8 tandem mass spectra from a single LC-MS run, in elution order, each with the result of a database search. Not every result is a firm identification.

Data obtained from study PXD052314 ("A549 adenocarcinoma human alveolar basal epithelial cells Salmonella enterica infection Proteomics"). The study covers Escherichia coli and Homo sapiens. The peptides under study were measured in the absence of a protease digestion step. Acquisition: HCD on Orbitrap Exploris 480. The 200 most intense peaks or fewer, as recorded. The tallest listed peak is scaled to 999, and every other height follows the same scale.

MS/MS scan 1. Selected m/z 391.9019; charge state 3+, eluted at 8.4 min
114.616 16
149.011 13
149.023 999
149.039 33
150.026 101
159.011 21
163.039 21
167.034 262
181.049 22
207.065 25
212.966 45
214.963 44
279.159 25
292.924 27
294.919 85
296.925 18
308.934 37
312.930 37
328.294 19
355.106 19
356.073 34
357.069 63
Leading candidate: no peptide assigned

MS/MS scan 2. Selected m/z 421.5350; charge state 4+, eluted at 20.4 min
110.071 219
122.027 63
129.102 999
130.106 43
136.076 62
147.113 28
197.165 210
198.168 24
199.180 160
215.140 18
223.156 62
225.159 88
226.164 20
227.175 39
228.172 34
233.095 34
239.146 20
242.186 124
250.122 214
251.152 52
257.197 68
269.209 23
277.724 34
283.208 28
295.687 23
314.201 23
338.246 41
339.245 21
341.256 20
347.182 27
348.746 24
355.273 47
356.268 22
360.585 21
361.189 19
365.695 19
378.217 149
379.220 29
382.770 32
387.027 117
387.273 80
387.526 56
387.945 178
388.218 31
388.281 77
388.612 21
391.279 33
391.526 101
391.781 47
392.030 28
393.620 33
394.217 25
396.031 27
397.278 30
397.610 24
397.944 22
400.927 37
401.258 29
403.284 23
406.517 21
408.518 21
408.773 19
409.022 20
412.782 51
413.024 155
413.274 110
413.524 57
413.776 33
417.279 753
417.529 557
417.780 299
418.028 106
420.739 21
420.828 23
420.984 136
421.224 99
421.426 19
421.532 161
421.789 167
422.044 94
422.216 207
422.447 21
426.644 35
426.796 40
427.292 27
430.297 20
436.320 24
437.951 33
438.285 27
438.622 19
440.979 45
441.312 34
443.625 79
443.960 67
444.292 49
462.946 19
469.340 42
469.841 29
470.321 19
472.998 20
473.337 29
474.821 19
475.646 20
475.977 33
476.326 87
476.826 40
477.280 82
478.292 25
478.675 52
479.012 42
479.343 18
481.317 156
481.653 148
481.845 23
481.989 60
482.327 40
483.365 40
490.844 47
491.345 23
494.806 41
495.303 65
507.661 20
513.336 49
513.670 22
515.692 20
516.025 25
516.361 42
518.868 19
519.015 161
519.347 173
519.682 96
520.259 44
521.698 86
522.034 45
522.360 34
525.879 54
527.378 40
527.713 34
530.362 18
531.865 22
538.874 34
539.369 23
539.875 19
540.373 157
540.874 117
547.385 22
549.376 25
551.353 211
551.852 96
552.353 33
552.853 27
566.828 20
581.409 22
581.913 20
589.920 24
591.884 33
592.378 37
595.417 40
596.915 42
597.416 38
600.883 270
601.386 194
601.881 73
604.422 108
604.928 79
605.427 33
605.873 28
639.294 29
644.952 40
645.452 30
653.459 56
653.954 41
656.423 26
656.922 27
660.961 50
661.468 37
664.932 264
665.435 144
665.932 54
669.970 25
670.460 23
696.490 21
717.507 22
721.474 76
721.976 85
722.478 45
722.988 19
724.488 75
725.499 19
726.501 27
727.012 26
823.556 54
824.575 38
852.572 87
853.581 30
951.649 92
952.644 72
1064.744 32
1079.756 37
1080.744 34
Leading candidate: KILKVIRKNLVKKC (confidence 0.50); else KILKVIRKNIVKKC (confidence 0.50)
The sequence fits with Ile and with Leu.
Ion assignments for the leading candidate: y1+ at 122.03, b2-NH3+ at 225.16, b2-NH3+ M+1 at 226.16, y2-NH3+ at 233.10, y4++ at 239.15, b2+ at 242.19, y2+ at 250.12, b5-NH3++ at 283.21, y5++ at 295.69, b3-NH3+ at 338.25, internal-LKV at 341.26, b3+ at 355.27, internal-VKK at 356.27, y3-NH3+ at 361.19, y3+ at 378.22, y3+ M+1 at 379.22, y10+++ at 400.93, y10+++ M+1 at 401.26, parent-NH3++++ at 417.28, parent-NH3++++ M+1 at 417.53, parent-NH3++++ M+2 at 417.78, parent-NH3++++ M+3 at 418.03, parent++++ at 421.53, y11+++ at 443.63, y11+++ M+1 at 443.96, y11+++ M+2 at 444.29, y4+ at 477.28, b12+++ at 478.68, b12+++ M+1 at 479.01, b12+++ M+2 at 479.34, y12+++ at 481.32, y12+++ M+1 at 481.65, b8-NH3++ at 481.85, y12+++ M+2 at 481.99, y12+++ M+3 at 482.33, b4+ at 483.37, y8++ at 494.81, y13+++ at 519.02, y13+++ M+1 at 519.35, y13+++ M+2 at 519.68, b9-NH3++ at 538.87, b9++ at 547.39, y9++ at 551.35, y9++ M+1 at 551.85, y9++ M+2 at 552.35, y9++ M+3 at 552.85, y10-NH3++ at 592.38, b10-NH3++ at 595.42, y10++ at 600.88, y10++ M+1 at 601.39, b11-NH3++ at 644.95, b11-NH3++ M+1 at 645.45, b11++ at 653.46, y11-NH3++ at 656.42, y11-NH3++ M+1 at 656.92, y11++ at 664.93, y11++ M+1 at 665.44, y11++ M+2 at 665.93, b12++ at 717.51, y12++ at 721.47, y12++ M+1 at 721.98, y12++ M+2 at 722.48

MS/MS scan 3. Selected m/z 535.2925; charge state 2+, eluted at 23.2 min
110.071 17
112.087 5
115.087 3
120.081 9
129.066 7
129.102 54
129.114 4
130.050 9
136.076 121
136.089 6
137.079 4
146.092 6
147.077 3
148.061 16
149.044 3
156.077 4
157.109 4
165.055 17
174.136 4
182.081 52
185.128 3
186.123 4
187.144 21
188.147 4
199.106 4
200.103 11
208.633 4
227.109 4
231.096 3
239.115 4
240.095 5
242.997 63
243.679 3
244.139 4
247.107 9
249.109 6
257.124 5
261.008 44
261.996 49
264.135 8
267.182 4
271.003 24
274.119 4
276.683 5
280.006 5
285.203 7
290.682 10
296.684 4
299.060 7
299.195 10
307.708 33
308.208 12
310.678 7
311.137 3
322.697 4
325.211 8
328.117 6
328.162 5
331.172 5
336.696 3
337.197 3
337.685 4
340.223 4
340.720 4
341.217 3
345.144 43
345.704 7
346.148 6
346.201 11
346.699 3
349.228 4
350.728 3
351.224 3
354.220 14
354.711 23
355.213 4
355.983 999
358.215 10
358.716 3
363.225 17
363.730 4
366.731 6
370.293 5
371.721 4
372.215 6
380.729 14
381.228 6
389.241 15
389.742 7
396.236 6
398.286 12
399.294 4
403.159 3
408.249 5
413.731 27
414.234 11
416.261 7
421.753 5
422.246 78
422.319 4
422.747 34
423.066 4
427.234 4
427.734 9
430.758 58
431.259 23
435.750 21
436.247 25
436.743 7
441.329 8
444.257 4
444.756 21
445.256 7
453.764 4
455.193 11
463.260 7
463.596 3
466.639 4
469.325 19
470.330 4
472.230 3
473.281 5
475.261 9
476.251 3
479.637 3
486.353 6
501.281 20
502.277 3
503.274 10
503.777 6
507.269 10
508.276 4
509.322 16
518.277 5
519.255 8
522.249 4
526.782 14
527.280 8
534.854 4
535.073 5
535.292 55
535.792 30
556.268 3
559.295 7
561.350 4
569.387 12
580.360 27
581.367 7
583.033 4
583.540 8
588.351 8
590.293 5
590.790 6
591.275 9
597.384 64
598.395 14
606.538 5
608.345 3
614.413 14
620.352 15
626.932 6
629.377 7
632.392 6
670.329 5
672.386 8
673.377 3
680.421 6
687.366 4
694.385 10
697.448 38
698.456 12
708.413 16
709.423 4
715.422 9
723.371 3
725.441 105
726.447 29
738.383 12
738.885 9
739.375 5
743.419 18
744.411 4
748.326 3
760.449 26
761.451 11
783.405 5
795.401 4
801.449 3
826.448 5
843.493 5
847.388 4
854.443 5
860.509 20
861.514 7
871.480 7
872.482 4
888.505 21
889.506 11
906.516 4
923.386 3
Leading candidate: RKLAQQYY (confidence 0.90)
Calculated monoisotopic mass: 1068.5716 Da; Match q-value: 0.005; Source protein: Proteasome subunit alpha type-2 (PSMA2, P25787); Protein's organism: Homo sapiens
Ion assignments: immonium R-NH3 at 112.09, a1+ at 129.11, immonium Y at 136.08, immonium Y M+1 at 137.08, y1+ at 182.08, b2+ at 285.20, b5-NH3++ at 290.68, b5++ at 299.20, internal-AQQ at 328.16, y2+ at 345.14, y2+ M+1 at 346.15, b6-H2O++ at 354.22, b6-NH3++ at 354.71, b6-NH3++ M+1 at 355.21, b6++ at 363.23, b6++ M+1 at 363.73, a3+ at 370.29, b3+ at 398.29, b3+ M+1 at 399.29, b7-H2O++ at 435.75, b7-NH3++ at 436.25, a4+ at 441.33, b7++ at 444.76, b7++ M+1 at 445.26, y3-H2O+ at 455.19, b4+ at 469.33, b4+ M+1 at 470.33, parent-NH3++ at 526.78, parent-NH3++ M+1 at 527.28, parent++ at 535.29, parent++ M+1 at 535.79, a5+ at 569.39, b5-NH3+ at 580.36, b5-NH3+ M+1 at 581.37, b5+ at 597.38, a6+ at 697.45, a6+ M+1 at 698.46, b6-NH3+ at 708.41, b6-NH3+ M+1 at 709.42, b6+ at 725.44, b6+ M+1 at 726.45, a7+ at 860.51, a7+ M+1 at 861.51, b7-NH3+ at 871.48, b7-NH3+ M+1 at 872.48, b7+ at 888.51, b7+ M+1 at 889.51

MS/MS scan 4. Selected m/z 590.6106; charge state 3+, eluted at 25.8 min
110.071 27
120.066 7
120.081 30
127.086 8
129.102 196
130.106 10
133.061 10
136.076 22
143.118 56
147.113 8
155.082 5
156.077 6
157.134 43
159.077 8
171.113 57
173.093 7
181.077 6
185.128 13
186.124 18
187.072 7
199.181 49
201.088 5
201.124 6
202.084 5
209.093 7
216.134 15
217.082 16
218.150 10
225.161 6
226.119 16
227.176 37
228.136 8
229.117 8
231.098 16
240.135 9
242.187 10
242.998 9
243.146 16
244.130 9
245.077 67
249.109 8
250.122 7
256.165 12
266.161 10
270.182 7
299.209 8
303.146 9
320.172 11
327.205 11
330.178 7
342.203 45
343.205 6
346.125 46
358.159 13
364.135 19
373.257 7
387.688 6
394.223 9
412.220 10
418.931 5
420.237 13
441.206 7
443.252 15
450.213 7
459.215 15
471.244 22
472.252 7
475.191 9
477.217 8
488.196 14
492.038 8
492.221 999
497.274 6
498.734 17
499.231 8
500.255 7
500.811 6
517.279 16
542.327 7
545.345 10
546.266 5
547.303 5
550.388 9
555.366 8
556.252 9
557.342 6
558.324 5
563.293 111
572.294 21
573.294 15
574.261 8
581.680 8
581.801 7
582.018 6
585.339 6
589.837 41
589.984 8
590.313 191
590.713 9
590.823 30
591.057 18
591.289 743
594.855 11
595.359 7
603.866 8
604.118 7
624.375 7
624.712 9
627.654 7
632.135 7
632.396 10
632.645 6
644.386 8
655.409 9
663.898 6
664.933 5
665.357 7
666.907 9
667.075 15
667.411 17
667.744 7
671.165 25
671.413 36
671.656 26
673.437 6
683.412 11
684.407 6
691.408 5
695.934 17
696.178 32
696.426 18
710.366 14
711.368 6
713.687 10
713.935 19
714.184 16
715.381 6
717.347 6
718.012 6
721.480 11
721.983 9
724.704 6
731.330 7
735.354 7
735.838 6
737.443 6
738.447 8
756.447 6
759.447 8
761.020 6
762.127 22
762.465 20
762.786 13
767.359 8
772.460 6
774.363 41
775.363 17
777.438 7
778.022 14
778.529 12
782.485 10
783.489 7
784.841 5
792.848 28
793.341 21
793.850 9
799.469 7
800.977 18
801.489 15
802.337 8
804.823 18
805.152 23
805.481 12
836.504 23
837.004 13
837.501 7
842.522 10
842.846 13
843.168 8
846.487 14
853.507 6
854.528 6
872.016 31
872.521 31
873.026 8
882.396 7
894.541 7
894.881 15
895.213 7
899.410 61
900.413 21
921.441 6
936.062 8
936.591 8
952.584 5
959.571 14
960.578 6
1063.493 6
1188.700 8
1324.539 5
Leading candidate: KM[+15.9949]LQPCGPPADKPEEN (confidence 0.90)
Calculated monoisotopic mass: 1768.8124 Da; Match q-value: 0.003; Source protein: Splicing factor 3B subunit 5 (SF3B5, Q9BWJ5); Protein's organism: Homo sapiens
Ion assignments: y1+ at 133.06, y2-NH3+ at 245.08, b7++ at 387.69, y8-H2O++ at 441.21, y8++ at 450.21, y4+ at 488.20, y9++ at 498.73, y9++ M+1 at 499.23, b4-NH3+ at 500.26, b4+ at 517.28, b7-CH4SO+ at 710.37, b7-CH4SO+ M+1 at 711.37, b6+ at 717.35, b7+ at 774.36, b7+ M+1 at 775.36, y8+ at 899.41, y8+ M+1 at 900.41

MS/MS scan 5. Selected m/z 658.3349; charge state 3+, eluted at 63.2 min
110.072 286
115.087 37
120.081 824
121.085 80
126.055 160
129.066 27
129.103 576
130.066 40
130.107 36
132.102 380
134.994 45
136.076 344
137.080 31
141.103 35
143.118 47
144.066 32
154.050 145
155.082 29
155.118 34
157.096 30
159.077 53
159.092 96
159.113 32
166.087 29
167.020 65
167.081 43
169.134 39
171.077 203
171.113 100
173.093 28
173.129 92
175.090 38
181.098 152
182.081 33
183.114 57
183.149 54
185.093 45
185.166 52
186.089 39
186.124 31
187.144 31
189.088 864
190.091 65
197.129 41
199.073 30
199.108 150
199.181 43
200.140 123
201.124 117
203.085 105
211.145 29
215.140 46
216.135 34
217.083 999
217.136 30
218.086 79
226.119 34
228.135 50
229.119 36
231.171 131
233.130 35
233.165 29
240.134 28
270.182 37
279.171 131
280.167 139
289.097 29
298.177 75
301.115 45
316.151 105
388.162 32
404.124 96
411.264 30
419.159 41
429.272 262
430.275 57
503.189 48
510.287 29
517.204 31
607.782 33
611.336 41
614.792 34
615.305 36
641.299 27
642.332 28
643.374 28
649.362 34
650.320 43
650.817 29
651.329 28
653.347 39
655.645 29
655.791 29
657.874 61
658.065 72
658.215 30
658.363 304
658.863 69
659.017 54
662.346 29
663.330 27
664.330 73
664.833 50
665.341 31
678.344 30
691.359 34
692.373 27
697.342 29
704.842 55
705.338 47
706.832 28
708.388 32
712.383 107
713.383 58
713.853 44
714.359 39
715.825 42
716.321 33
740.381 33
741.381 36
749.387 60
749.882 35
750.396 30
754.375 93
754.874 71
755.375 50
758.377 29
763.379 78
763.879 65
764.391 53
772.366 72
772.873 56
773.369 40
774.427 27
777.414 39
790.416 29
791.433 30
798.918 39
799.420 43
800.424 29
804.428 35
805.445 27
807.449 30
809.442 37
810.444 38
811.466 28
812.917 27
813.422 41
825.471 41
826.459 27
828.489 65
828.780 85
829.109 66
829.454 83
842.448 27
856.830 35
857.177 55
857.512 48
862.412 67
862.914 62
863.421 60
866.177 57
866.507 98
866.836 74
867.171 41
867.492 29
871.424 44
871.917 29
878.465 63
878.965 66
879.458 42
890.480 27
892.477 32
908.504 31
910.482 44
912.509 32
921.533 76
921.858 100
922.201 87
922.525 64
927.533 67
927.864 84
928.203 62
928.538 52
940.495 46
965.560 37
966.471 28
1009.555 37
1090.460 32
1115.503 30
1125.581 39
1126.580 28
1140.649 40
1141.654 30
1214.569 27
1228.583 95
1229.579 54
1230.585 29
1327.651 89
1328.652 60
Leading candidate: no peptide assigned

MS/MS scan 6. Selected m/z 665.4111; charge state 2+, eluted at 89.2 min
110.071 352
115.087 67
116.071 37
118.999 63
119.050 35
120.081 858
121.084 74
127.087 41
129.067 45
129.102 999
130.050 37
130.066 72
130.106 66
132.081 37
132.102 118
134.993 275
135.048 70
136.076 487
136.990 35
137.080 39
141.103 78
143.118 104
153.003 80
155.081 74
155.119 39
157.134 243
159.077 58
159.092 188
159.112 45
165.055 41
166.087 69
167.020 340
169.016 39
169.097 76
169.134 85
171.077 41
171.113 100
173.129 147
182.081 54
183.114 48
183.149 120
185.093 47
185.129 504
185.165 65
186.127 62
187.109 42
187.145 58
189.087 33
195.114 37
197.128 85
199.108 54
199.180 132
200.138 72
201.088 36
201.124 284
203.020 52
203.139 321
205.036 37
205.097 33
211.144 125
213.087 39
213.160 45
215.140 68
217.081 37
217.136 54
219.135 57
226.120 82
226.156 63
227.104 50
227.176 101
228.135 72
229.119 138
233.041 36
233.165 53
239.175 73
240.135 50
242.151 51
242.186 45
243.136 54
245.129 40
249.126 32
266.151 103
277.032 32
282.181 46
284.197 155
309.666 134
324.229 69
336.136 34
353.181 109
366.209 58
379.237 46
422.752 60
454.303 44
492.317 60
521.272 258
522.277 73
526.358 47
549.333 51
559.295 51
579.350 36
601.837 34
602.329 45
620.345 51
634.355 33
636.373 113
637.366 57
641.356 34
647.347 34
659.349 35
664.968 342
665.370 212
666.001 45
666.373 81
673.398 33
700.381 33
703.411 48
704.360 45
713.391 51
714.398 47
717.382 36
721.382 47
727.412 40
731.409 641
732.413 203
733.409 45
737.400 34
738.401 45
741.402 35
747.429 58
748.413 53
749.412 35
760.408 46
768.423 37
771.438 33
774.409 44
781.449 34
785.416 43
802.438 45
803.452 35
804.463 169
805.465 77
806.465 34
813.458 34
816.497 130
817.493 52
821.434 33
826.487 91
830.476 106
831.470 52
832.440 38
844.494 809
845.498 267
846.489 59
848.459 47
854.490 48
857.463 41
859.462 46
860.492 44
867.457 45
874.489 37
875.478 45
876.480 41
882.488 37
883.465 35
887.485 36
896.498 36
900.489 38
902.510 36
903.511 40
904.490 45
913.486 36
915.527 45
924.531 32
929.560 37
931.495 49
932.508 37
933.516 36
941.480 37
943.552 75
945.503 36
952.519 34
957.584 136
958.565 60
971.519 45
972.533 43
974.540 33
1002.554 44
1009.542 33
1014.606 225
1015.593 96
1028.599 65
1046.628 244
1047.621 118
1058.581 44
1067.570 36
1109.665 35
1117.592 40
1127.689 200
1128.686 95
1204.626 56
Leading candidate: ALVPPASPAPLLLA (confidence 0.95)
Calculated monoisotopic mass: 1328.8068 Da; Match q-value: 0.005; Source protein: Aldehyde dehydrogenase family 16 member A1 (ALDH16A1, Q8IZ83); Protein's organism: Homo sapiens
Ion assignments: a2+ at 157.13, b2+ at 185.13, y2+ at 203.14, b3+ at 284.20, y5+ at 526.36, b7+ at 636.37, b9+ at 804.46, b9+ M+1 at 805.47, b9+ M+2 at 806.47, b11+ at 1014.61, y11+ at 1046.63, b12-H2O+ at 1109.67, b12+ at 1127.69, b12+ M+1 at 1128.69

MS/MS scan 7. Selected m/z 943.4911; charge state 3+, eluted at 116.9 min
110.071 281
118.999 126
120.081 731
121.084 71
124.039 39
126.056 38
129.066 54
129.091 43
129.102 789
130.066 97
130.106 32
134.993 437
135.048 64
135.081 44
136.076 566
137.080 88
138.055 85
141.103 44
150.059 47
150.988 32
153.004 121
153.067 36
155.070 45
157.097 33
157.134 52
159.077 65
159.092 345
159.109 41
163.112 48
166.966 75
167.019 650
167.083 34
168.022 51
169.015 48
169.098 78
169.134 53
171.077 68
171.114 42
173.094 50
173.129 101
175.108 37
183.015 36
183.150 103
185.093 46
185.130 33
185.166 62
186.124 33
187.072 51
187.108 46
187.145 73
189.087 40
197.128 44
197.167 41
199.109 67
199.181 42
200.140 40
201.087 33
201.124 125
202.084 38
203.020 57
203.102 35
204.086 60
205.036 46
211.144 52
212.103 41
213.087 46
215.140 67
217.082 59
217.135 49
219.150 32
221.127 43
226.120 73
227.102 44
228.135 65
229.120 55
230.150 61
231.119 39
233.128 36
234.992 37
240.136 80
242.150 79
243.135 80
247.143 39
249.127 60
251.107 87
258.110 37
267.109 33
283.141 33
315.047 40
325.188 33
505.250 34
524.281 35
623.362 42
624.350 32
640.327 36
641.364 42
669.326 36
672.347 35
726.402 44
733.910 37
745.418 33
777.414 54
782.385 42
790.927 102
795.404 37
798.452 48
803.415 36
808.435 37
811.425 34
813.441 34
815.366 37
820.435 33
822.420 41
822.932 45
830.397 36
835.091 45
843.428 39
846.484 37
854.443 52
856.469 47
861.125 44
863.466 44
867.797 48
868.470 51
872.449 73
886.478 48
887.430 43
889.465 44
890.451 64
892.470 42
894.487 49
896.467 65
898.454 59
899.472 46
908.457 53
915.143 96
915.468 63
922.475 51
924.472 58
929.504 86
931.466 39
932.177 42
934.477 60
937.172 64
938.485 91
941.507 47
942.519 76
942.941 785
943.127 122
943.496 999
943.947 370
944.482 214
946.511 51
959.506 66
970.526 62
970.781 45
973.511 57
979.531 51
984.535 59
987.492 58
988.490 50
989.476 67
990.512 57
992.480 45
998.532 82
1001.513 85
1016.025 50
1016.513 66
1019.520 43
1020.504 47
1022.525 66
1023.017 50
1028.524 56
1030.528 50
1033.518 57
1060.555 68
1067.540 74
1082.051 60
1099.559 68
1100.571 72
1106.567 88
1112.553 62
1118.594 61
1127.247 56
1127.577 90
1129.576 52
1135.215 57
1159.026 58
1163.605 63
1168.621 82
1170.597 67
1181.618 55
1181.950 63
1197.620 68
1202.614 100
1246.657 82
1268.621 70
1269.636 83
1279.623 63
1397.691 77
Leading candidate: no confident match

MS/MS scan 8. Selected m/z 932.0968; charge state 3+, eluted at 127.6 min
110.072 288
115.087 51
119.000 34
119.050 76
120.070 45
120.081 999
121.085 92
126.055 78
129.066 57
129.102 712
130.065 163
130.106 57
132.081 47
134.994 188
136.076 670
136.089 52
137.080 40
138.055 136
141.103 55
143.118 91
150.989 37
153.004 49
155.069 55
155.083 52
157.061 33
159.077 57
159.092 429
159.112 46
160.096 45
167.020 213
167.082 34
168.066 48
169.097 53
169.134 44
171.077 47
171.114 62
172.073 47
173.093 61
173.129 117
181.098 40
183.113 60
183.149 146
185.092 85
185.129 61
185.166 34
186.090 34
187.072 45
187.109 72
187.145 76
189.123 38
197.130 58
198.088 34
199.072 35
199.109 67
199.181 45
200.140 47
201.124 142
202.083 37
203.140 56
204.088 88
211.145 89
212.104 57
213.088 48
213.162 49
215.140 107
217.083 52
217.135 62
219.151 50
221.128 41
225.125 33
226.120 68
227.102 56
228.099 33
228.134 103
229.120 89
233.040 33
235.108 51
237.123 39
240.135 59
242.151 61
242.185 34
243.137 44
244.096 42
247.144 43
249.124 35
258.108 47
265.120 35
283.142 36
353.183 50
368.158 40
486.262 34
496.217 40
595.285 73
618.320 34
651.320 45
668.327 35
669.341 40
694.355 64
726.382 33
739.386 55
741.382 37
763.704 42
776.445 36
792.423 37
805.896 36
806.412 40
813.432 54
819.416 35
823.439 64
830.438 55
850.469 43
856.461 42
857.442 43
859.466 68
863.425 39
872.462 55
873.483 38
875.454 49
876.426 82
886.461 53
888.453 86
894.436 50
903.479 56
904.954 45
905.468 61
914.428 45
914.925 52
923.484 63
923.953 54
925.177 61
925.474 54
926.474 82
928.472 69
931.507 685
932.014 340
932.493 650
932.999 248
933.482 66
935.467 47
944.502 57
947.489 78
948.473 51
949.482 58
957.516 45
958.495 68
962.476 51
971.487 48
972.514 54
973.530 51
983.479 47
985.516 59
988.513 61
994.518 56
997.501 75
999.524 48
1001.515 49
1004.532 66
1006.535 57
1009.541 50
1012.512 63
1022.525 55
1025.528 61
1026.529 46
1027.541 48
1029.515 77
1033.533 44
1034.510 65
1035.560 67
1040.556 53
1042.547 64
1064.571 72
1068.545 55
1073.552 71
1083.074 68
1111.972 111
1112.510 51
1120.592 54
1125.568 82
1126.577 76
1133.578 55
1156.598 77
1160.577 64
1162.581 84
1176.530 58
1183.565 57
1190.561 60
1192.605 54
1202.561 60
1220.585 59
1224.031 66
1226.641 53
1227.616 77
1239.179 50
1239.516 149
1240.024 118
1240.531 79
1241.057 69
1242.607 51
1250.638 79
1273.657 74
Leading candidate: none found